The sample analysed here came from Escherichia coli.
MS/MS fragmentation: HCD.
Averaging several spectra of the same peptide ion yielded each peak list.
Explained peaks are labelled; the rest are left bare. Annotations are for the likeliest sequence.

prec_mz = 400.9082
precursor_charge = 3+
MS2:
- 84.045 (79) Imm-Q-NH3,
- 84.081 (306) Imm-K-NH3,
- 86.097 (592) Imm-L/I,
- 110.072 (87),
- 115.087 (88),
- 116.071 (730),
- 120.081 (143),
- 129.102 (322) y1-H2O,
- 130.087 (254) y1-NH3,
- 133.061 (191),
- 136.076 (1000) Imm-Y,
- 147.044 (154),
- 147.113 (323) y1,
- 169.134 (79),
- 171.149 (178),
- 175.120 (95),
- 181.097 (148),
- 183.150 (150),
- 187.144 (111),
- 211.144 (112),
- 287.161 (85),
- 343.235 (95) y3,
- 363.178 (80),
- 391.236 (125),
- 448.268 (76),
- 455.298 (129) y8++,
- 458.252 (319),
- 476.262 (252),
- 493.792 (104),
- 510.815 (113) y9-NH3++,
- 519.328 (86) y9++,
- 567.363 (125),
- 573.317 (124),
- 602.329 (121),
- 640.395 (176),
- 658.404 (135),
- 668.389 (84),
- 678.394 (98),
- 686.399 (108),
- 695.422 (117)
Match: YQLRPSLPVK (0.99)
Mods: none; Elemental formula: C56H93N15O14; Theoretical neutral mass: 1199.7026 Da; Cleavages seen: 4 of 9